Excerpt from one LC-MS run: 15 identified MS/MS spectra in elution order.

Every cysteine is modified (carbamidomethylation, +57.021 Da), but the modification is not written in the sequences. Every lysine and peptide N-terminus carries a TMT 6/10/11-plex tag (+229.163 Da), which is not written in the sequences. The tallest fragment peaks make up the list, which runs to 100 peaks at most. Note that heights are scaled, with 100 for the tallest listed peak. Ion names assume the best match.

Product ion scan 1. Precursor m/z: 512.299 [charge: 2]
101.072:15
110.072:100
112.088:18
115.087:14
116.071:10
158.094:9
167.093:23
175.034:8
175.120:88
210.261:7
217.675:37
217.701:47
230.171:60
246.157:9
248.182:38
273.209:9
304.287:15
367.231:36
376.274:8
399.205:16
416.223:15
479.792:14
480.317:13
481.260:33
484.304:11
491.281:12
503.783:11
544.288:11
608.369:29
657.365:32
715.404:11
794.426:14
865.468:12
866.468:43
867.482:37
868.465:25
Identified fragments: 101.072 immonium Q; 110.072 immonium H; 112.088 immonium R-NH3; 158.094 y_1-NH3; 175.120 y_1; 230.171 tag ion; 367.231 b_1; 399.205 y_4-NH3; 416.223 y_4; 480.317 b_2; 503.783 parent-NH3 2+; 544.288 y_5; 608.369 b_3; 657.365 y_6
Putative peptide: HLQPSGR
Assignment confidence: 90%
Alternative assignments: none

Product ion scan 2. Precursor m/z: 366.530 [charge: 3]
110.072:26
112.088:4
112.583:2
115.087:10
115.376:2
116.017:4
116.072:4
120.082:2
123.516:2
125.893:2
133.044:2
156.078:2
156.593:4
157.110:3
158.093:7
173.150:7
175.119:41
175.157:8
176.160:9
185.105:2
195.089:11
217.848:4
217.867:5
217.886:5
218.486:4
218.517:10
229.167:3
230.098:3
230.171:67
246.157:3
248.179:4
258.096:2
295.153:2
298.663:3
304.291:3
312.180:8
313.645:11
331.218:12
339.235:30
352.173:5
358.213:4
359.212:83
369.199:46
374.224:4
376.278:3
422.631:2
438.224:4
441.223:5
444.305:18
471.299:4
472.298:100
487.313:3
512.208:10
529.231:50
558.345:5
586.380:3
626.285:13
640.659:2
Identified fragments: 110.072 immonium H; 112.088 immonium R-NH3; 133.044 immonium C(cam); 156.593 y_2 2+; 157.110 y_1-H2O; 158.093 y_1-NH3; 175.119 y_1; 185.105 y_3 2+; 195.089 int. GH; 230.171 tag ion; 295.153 y_2-NH3; 312.180 y_2; 313.645 y_5 2+; 331.218 a_1; 352.173 y_3-NH3; 359.212 b_1; 369.199 y_3; 444.305 a_2; 472.298 b_2; 512.208 y_4-NH3; 529.231 y_4; 626.285 y_5
Putative peptide: ELPCGHR
Assignment confidence: 99%
Alternative assignments: none

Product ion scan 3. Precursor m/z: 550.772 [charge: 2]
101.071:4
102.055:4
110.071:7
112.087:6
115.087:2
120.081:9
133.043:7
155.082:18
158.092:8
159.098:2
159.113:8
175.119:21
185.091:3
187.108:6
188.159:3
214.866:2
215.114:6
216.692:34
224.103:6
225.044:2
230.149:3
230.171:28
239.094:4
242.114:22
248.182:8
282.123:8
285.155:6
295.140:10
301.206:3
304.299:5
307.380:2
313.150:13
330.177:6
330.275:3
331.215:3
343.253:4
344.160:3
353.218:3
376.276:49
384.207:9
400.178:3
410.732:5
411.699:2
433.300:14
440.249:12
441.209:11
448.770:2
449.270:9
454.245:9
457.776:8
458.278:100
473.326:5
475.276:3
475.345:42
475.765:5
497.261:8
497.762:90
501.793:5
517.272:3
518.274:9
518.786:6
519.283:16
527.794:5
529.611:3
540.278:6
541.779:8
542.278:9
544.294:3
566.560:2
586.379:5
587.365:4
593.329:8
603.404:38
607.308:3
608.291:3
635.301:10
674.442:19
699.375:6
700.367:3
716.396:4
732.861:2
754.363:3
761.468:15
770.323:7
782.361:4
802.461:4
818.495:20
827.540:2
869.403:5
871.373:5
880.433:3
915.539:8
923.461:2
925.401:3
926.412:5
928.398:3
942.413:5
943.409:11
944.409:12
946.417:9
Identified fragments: 112.087 immonium R-NH3; 120.081 immonium F; 133.043 immonium C(cam); 158.092 y_1-NH3; 159.098 y_1-NH3 M+1; 175.119 y_1; 215.114 y_2-NH3; 230.171 tag ion; 331.215 b_1; 475.276 b_3; 607.308 a_4; 635.301 b_4; 770.323 y_7; 782.361 b_5; 869.403 b_6; 926.412 b_7
Putative peptide: TGSCFSGR
Assignment confidence: 90%
Alternative assignments: none
Protein: Attractin-like protein 1 (Atrnl1, A0A8I5Y1Z3)

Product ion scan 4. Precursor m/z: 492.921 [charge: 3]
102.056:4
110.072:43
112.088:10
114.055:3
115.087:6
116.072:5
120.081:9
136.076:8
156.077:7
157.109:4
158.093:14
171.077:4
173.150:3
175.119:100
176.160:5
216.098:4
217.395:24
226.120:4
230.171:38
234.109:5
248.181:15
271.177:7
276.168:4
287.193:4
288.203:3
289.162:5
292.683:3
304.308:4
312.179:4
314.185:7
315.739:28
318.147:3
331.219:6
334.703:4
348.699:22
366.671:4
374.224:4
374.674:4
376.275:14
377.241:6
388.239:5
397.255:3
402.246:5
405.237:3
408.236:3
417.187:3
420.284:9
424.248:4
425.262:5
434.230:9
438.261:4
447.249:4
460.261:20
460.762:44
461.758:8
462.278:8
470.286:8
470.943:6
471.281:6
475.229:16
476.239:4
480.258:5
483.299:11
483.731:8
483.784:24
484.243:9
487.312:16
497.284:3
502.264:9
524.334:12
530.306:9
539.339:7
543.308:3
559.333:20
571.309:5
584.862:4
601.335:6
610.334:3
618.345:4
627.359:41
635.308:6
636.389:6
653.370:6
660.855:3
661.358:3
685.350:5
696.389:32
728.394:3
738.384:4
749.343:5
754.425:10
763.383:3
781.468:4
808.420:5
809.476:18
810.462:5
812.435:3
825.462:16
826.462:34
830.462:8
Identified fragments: 112.088 immonium R-NH3; 157.109 y_1-H2O; 158.093 y_1-NH3; 175.119 y_1; 230.171 tag ion; 287.193 b_1; 289.162 y_2; 314.185 y_5 2+; 402.246 y_3; 434.230 b_2; 530.306 y_4; 571.309 b_4-CH4SO; 610.334 y_5-NH3; 627.359 y_5; 635.308 b_4; 685.350 b_5-CH4SO; 728.394 y_6; 749.343 b_5
Putative peptide: GM[+15.9949]SNNTPQLNR
Assignment confidence: 99%
Alternative assignments: none

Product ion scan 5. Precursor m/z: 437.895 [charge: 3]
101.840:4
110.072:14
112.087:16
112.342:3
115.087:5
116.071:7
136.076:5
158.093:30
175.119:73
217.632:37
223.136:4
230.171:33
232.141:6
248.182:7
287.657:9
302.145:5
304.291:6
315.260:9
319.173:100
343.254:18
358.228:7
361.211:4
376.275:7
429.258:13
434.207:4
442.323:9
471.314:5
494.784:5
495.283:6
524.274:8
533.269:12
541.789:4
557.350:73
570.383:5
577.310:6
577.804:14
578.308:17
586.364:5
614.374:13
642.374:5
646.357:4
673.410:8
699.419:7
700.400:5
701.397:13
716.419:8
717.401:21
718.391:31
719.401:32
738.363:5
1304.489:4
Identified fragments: 112.087 immonium R-NH3; 136.076 immonium Y; 158.093 y_1-NH3; 175.119 y_1; 223.136 y_3 2+; 230.171 tag ion; 287.657 y_4 2+; 361.211 b_1; 524.274 b_2; 738.363 b_4
Putative peptide: MYVDENRR
Assignment confidence: 98%
Alternative assignments: none
Protein: Brefeldin A-inhibited guanine nucleotide-exchange protein 2 (Arfgef2, Q7TSU1)

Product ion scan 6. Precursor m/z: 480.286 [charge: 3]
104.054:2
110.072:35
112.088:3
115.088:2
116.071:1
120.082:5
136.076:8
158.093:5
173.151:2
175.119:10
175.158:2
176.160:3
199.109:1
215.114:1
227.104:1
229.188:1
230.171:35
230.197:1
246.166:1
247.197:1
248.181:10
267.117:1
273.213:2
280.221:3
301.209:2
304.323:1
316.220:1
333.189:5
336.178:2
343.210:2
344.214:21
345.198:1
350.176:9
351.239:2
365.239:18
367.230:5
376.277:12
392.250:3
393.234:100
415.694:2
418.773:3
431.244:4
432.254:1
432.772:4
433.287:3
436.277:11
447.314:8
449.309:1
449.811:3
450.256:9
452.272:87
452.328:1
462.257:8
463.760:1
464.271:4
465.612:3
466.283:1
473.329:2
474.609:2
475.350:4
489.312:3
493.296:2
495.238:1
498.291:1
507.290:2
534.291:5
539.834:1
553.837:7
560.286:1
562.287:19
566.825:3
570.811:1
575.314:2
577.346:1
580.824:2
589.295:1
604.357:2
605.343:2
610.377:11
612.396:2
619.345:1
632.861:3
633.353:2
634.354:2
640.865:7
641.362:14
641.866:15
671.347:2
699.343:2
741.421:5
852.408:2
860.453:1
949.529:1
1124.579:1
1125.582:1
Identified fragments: 112.088 immonium R-NH3; 136.076 immonium Y; 158.093 y_1-NH3; 175.119 y_1; 215.114 y_2-NH3; 230.171 tag ion; 333.189 y_3; 351.239 b_2 2+; 432.772 b_3 2+; 474.609 parent-NH3 3+; 489.312 b_4 2+; 553.837 b_5 2+; 575.314 y_5; 604.357 b_6 2+; 632.861 b_7 2+; 852.408 y_7
Putative peptide: KNYLETGR
Assignment confidence: 90%
Alternative assignments: none

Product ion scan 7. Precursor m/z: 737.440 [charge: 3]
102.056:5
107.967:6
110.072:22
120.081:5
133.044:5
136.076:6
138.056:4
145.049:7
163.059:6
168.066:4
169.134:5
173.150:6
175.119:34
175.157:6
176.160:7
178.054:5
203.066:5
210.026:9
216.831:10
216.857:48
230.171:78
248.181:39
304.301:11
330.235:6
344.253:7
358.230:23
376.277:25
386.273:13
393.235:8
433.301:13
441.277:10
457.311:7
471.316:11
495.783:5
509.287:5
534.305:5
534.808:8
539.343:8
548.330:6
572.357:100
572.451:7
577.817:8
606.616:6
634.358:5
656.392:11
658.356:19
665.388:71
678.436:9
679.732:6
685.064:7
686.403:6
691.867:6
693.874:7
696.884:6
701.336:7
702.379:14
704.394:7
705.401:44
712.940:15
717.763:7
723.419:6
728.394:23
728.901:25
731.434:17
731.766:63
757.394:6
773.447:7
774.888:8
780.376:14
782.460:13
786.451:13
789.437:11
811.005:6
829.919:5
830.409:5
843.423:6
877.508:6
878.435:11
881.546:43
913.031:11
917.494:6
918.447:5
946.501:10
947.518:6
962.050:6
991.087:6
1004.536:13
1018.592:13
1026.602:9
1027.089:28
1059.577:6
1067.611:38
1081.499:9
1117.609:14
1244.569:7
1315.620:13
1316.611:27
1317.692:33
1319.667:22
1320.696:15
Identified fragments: 175.119 y_1; 230.171 tag ion; 386.273 b_1; 441.277 b_6 2+; 457.311 b_2; 534.305 b_8 2+; 572.357 y_8 2+; 656.392 y_10-H2O 2+; 665.388 y_10 2+; 712.940 b_9 2+; 731.434 parent-H2O 3+; 731.766 parent-NH3 3+; 786.451 y_7; 811.005 b_11 2+; 877.508 y_14 2+; 881.546 b_6; 913.031 y_15 2+; 962.050 b_14 2+; 1018.592 b_15 2+; 1067.611 b_8
Putative peptide: RAPVIDADKPVSSQLR
Assignment confidence: 99%
Alternative assignments: none

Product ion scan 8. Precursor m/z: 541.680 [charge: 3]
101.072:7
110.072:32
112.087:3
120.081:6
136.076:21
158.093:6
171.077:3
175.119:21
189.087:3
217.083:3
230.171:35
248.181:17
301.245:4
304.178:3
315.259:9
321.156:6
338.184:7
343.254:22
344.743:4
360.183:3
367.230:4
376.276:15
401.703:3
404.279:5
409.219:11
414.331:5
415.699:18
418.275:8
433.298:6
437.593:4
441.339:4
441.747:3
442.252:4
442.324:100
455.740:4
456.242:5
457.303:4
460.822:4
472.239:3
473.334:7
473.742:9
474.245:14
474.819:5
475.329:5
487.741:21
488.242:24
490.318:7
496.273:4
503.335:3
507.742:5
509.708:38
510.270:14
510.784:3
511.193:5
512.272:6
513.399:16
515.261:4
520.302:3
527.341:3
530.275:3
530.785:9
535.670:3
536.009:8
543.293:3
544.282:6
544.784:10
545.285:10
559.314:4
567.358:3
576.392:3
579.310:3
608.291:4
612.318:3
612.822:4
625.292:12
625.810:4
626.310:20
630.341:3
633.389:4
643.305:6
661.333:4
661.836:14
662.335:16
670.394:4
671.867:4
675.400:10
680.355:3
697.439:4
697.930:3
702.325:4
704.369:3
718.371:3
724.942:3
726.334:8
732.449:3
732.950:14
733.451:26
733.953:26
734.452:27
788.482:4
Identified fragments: 101.072 immonium Q; 120.081 immonium F; 230.171 tag ion; 344.743 b_2 2+; 376.276 y_1; 418.275 b_3 2+; 474.819 b_4 2+; 490.318 y_2; 503.335 b_5 2+; 535.670 parent-H2O 3+; 536.009 parent-NH3 3+; 567.358 b_6 2+; 675.400 y_4; 788.482 y_5
Putative peptide: KTFLGQNK
Assignment confidence: 90%
Alternative assignments: none
Protein: Protein RUFY3 (Rufy3, Q5FVJ0)

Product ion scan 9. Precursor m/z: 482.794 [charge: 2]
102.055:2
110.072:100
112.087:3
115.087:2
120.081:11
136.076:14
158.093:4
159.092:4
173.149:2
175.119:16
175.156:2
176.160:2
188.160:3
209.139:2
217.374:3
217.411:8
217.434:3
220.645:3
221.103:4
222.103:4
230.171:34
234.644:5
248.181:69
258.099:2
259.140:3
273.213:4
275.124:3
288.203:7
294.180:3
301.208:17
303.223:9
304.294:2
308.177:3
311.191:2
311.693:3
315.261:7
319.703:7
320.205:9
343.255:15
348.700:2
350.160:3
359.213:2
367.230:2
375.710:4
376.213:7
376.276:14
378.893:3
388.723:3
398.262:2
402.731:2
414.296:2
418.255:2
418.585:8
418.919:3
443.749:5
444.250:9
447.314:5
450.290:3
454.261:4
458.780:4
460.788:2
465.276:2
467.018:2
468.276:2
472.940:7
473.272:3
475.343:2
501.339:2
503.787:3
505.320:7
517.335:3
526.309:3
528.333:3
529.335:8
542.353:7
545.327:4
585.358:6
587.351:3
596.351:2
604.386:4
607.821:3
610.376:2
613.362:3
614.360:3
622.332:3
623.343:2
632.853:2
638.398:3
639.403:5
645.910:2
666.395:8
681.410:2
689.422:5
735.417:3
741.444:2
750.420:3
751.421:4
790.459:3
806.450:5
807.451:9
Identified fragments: 112.087 immonium R-NH3; 120.081 immonium F; 158.093 y_1-NH3; 175.119 y_1; 230.171 tag ion; 259.140 y_2-NH3; 315.261 a_1; 343.255 b_1; 542.353 b_4; 622.332 y_6; 689.422 b_5; 790.459 b_6
Putative peptide: IGAAFTR
Assignment confidence: 85%
Alternative assignments: none
Protein: DNA topoisomerase (Top3a, D4A6J4)

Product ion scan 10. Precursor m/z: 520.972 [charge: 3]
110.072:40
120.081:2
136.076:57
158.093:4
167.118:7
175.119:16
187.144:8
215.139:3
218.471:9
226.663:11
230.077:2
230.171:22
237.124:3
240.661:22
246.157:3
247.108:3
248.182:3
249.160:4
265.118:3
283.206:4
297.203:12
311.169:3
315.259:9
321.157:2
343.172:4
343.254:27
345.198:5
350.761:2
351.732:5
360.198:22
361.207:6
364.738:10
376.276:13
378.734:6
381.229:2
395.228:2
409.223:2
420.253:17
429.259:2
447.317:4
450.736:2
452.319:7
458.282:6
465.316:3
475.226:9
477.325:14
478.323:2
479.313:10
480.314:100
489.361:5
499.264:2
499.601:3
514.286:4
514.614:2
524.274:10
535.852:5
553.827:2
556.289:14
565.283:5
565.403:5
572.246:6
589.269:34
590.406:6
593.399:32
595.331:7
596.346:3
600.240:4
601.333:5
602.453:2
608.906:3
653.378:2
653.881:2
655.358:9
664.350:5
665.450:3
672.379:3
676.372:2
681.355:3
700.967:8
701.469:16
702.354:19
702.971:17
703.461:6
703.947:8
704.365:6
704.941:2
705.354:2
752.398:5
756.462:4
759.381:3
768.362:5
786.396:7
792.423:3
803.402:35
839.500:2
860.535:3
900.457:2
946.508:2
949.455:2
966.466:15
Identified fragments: 230.171 tag ion; 315.259 a_1; 343.254 b_1; 376.276 y_1; 477.325 y_2; 590.406 y_3; 601.333 b_3; 672.379 b_4; 900.457 b_6
Putative peptide: LEEANNALTK
Assignment confidence: 90%
Alternative assignments: none
Protein: Rho-associated protein kinase 1 (Rock1, Q63644)
Looks chimeric with: IHLYTLNDNAR [z=3] - 175.119 y_1; 246.157 y_2; 360.198 y_3; 475.226 y_4; 480.314 b_2; 589.269 y_5; 593.399 b_3; 702.354 y_6; 756.462 b_4; 803.402 y_7; 966.466 y_8

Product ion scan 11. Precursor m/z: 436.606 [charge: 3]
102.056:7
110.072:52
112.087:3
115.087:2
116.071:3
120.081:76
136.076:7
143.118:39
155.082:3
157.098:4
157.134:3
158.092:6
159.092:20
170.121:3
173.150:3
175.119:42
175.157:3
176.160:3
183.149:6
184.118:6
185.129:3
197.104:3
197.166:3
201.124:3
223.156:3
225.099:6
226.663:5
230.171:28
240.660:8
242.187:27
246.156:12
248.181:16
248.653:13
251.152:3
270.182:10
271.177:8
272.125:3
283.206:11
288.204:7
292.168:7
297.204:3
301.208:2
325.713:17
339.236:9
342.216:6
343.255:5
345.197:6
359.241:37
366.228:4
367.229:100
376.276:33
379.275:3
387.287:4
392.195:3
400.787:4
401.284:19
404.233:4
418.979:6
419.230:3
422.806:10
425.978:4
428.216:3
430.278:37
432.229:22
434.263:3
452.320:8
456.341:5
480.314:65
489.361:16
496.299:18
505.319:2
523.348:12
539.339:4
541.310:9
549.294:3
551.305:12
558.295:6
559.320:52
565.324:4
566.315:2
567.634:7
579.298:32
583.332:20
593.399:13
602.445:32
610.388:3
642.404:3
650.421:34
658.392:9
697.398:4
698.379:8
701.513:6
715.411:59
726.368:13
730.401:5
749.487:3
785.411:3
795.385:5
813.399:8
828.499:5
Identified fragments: 102.056 immonium E; 110.072 immonium H; 112.087 immonium R-NH3; 157.098 int. GV; 157.134 int. AL-CO; 158.092 y_1-NH3; 175.119 y_1; 184.118 b_1 2+; 185.129 int. AL; 230.171 tag ion; 240.660 b_2 2+; 270.182 int. LGV; 271.177 y_2-NH3; 272.125 int. EAA; 288.204 y_2; 297.204 b_3 2+; 325.713 b_4 2+; 339.236 a_1; 342.216 y_3-NH3; 359.241 y_3; 367.229 b_1; 430.278 y_4; 452.320 a_2; 480.314 b_2; 541.310 y_5-H2O; 559.320 y_5; 593.399 b_3; 650.421 b_4; 658.392 y_6; 697.398 y_7-H2O; 698.379 y_7-NH3; 715.411 y_7; 749.487 b_5; 828.499 y_8
Putative peptide: HLLGVEAALR
Assignment confidence: 99%
Alternative assignments: none
Protein: RAS p21 protein activator 4 (Rasa4, D3ZQH9)
Looks chimeric with: DSFFSHIAR [z=3] - 246.156 y_2; 432.229 b_2; 496.299 y_4; 579.298 b_3; 583.332 y_5; 726.368 b_4; 730.401 y_6; 813.399 b_5

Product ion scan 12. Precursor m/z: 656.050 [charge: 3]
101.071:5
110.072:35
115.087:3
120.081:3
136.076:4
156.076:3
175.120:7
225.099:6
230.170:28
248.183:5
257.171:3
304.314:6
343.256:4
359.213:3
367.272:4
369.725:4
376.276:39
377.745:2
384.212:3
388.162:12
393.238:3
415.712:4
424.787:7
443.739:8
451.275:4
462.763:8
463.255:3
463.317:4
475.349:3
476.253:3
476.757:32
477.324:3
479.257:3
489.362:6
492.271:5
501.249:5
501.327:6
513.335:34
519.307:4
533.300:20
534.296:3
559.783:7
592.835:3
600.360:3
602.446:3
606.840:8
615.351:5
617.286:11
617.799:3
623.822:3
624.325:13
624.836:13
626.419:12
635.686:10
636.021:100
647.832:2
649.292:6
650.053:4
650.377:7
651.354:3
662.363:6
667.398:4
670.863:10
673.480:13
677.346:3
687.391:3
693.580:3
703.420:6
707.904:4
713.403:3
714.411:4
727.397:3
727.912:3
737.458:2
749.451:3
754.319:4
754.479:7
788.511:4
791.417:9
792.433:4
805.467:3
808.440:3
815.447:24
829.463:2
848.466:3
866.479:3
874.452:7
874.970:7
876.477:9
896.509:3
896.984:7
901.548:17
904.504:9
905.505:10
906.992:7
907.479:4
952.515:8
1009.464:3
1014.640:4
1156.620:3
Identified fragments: 101.071 immonium Q; 110.072 immonium H; 120.081 immonium F; 230.170 tag ion; 257.171 y_2 2+; 343.256 b_1; 376.276 y_1; 377.745 y_4 2+; 451.275 y_5 2+; 476.757 b_6 2+; 513.335 y_2; 533.300 b_7 2+; 600.360 b_3; 606.840 b_8 2+; 626.419 y_3; 650.053 parent-H2O 3+; 650.377 parent-NH3 3+; 670.863 b_9 2+; 687.391 b_4; 727.397 b_10 2+; 737.458 y_4-NH3; 754.479 y_4; 815.447 b_5; 901.548 y_5; 952.515 b_6; 1014.640 y_6
Putative peptide: IEQSQHLFQIHK
Assignment confidence: 99%
Alternative assignments: none
Protein: Arfaptin-1 (Arfip1, Q9JHU5)

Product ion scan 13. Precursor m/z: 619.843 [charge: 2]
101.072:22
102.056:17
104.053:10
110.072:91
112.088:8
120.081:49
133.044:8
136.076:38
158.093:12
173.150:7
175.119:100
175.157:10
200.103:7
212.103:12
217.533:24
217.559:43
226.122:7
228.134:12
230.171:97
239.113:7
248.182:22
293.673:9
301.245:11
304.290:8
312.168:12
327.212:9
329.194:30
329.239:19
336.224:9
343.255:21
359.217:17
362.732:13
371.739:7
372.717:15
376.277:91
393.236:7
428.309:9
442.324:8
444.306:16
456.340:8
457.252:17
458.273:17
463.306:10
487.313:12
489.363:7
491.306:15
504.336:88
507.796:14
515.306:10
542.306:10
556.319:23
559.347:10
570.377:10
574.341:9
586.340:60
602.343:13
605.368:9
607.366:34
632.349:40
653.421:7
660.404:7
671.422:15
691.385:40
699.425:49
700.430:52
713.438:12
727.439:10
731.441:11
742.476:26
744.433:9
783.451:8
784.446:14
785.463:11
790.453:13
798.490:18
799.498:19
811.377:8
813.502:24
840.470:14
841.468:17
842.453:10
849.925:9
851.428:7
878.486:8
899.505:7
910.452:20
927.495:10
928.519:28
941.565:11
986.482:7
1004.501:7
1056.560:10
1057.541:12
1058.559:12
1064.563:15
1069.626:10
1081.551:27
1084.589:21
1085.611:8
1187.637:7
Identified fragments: 104.053 immonium M; 112.088 immonium R-NH3; 120.081 immonium F; 158.093 y_1-NH3; 175.119 y_1; 230.171 tag ion; 301.245 a_1; 329.239 b_1; 428.309 b_2; 559.347 b_3; 660.404 b_4; 731.441 b_5; 811.377 y_7; 878.486 b_6; 910.452 y_8; 1064.563 b_8
Putative peptide: VVMTAFADR
Assignment confidence: 90%
Alternative assignments: none
Looks chimeric with: LVQTAAQQVAEDK [z=3] - 376.277 y_1; 442.324 b_2; 491.306 y_2; 691.385 y_4; 790.453 y_5; 813.502 b_6; 941.565 b_7; 1069.626 b_8

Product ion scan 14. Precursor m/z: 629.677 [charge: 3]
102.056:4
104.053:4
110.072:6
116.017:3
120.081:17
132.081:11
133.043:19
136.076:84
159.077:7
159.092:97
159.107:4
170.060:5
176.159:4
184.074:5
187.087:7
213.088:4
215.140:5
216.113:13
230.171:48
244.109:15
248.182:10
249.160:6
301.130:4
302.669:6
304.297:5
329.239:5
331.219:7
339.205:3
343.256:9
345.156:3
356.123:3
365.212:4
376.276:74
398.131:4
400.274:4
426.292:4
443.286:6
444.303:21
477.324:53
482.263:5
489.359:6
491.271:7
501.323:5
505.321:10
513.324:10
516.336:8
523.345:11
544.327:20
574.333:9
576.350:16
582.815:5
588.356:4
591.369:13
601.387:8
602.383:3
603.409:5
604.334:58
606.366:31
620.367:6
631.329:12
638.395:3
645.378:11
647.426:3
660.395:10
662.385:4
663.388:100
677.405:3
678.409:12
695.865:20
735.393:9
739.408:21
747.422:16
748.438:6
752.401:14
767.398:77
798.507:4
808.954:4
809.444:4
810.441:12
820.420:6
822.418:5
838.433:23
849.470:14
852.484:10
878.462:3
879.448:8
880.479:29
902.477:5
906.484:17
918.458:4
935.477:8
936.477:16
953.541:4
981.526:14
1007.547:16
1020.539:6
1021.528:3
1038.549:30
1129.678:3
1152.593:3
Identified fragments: 102.056 immonium E; 133.043 immonium C(cam); 136.076 immonium Y; 159.077 int. TG; 159.092 immonium W; 215.140 int. IT; 216.113 int. GW-CO; 230.171 tag ion; 244.109 int. GW; 301.130 int. GWG; 331.219 b_1; 345.156 int. TGW; 376.276 y_1; 426.292 b_2-H2O; 444.303 b_2; 477.324 y_2; 588.356 y_3-H2O; 604.334 b_3; 606.366 y_3; 645.378 y_4-H2O; 663.388 y_4; 767.398 b_4; 849.470 y_5; 852.484 a_5; 880.479 b_5; 906.484 y_6; 981.526 b_6; 1020.539 b_7-H2O; 1038.549 b_7
Putative peptide: TLCYITGWGETK
Assignment confidence: 99%
Alternative assignments: none
Protein: Plasminogen (Plg, Q01177)

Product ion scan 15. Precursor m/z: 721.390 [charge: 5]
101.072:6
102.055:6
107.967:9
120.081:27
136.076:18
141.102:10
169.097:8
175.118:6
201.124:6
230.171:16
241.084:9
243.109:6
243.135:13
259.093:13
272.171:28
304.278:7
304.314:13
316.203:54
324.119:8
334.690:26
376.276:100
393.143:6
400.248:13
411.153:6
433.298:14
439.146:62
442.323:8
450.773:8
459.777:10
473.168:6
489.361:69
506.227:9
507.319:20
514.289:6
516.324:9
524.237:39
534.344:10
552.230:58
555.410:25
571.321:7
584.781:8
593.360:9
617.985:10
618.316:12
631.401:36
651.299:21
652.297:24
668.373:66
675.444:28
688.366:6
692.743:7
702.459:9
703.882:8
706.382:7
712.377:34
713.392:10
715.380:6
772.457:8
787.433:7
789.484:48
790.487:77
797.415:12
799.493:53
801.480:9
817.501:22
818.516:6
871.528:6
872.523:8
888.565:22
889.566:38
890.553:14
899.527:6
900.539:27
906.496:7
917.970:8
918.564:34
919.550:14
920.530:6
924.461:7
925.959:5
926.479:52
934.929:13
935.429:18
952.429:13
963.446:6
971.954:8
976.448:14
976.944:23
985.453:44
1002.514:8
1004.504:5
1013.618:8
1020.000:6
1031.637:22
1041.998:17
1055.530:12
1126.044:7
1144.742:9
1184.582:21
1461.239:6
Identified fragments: 101.072 immonium Q; 102.055 immonium E; 120.081 immonium F; 136.076 immonium Y; 175.118 y_1; 230.171 tag ion; 272.171 y_2; 334.690 y_6 2+; 442.323 b_2; 555.410 b_3; 571.321 y_5; 584.781 y_10 2+; 617.985 y_14 3+; 618.316 y_14 3+ M+1; 668.373 y_6; 797.415 y_7; 799.493 b_5-H2O; 817.501 b_5; 890.553 a_6; 900.539 b_6-H2O; 917.970 y_14-NH3 2+; 918.564 b_6; 926.479 y_14 2+; 1013.618 b_7-H2O; 1031.637 b_7
Putative peptide: IVLFDTLLEEYSVPNKDNQEEPGLEPR
Assignment confidence: 99%
Alternative assignments: none
Protein: CAAX prenyl protease (Zmpste24, A6IS04)

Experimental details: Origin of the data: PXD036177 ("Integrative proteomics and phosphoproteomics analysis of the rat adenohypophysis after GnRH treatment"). The sample under study is from Rattus norvegicus. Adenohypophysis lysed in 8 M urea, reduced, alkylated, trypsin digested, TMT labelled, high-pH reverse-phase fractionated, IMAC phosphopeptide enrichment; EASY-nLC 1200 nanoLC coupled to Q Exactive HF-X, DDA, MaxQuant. The sample: material: adenohypophysis; multiplexed conditions: negative control and GnRH (gonadorelin) treated. Digestion protease: trypsin. For these spectra the fragmentation method was HCD.